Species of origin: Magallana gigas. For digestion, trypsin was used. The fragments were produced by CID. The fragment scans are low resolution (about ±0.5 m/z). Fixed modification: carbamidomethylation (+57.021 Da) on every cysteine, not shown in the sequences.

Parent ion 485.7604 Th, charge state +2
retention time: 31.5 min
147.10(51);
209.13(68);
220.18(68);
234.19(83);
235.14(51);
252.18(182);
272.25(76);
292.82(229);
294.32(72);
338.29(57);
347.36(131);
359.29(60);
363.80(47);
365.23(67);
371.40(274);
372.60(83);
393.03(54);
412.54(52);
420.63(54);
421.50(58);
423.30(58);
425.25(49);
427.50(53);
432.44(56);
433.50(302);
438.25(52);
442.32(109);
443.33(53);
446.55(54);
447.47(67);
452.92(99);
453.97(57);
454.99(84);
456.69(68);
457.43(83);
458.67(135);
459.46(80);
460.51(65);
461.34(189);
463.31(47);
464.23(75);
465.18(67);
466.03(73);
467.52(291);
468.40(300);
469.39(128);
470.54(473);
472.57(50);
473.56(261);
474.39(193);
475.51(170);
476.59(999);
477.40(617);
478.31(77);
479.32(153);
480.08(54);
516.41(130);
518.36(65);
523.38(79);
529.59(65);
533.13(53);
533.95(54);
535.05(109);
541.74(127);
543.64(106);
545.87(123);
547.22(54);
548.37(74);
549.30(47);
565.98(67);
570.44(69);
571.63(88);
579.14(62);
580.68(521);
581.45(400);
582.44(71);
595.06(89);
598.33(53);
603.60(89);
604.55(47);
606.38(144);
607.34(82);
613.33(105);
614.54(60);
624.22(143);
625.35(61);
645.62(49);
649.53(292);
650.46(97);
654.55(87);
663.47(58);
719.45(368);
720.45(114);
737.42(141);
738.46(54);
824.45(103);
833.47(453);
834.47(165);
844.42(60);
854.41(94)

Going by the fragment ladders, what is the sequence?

Precursor: m/z 485.7604; charge: 2+; neutral mass: 969.506 Da.

In the y series, reading runs from the C-terminus and begins at water plus a proton (19.018):
y1 147.10: +128.08 = K/Q
y3 347.36: +200.26 = tentatively A + E, or L/I + S, or T + V, order unknown
y5 606.38: +259.02 = tentatively C(+57.02) + V, or K/Q + M, order unknown
y6 719.45: +113.07 = L/I
y7 833.47: +114.02 = N
From the final y ion to the full peptide (MH+): 137.04 = H

b ions: N-terminus first, starting mass one proton (1.007):
b2 252.18: +251.17 = tentatively H + N, order unknown
b3 365.23: +113.05 = L/I
b5 624.22: +258.99 = tentatively C(+57.02) + V, or K/Q + M, order unknown
b6 737.42: +113.20 = L/I
b7 824.45: +87.03 = S
From the end of the b ladder to the whole peptide (MH+, less water): 128.05 = K/Q

So far the sequence reads HNL(258.99 Da)LS(K/Q), with masses in place of the unread parts. I and L are not distinguished.

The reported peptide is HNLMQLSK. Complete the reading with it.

MQ accounts for the 258.99 gap (calc. 259.099).
The whole peptide comes to 969.507 Da, against 969.506 measured.

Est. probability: 0.99
Ions assigned: 147.10 [y1], 234.19 [y2 or b2-H2O], 252.18 [b2], 347.36 [y3], 365.23 [b3], 476.59 [prec-H2O²⁺], 479.32 [b4-NH3], 606.38 [y5], 624.22 [b5], 625.35 [b5 13C], 719.45 [y6], 720.45 [y6 13C], 737.42 [b6], 738.46 [b6 13C], 824.45 [b7], 833.47 [y7], 834.47 [y7 13C]